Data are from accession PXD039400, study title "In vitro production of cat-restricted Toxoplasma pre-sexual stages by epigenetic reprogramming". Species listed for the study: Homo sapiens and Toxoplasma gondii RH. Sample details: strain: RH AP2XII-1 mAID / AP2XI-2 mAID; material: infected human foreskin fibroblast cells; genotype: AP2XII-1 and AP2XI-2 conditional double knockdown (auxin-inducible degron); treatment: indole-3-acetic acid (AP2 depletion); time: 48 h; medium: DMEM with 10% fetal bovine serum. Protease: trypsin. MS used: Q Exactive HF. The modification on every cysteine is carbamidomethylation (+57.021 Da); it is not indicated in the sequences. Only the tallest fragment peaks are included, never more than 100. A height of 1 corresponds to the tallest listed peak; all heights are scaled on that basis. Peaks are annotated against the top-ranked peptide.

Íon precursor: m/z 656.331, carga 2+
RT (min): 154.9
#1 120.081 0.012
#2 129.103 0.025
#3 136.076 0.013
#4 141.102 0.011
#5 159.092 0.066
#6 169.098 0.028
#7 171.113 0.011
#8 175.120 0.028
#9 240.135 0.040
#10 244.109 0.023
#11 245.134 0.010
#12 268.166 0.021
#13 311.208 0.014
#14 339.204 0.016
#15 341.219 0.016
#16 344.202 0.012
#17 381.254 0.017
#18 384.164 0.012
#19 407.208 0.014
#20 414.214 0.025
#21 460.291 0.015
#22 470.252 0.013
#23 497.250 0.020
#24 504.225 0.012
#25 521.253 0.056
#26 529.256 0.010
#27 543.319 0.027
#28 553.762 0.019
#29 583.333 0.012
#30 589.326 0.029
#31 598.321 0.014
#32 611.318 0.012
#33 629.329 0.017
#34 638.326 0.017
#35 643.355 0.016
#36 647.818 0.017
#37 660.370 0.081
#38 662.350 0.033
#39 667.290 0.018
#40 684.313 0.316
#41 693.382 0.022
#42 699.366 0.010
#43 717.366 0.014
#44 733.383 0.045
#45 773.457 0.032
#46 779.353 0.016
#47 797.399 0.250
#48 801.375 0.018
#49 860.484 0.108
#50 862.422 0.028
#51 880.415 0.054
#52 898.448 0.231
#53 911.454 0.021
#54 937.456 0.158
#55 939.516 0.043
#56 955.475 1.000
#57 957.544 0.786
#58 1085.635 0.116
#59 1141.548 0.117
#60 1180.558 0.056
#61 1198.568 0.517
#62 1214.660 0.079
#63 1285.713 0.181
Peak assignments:
- 136.08: immonium Y
- 159.09: immonium W
- 171.11: b2
- 175.12: y1
- 244.11: internal GW
- 407.21: y3
- 414.21: b4
- 497.25: b5-H2O
- 504.23: y4-NH3
- 521.25: y4
- 647.82: p-NH3++
- 667.29: y5-NH3
- 684.31: y5
- 797.40: y6
- 898.45: y7
- 937.46: y8-H2O
- 955.48: y8
- 1141.55: y9
- 1180.56: y10-H2O
- 1198.57: y10
Best match: IGWGTIYNTMR [very high]
Calculated monoisotopic mass: 1310.6441 Da
Matched intensity: 58%
Cleavages seen: 9 of 10
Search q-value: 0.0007
Protein: H(+)-transporting two-sector ATPase (BN1205_077490, B6KAW0)
Protein positions: 564-574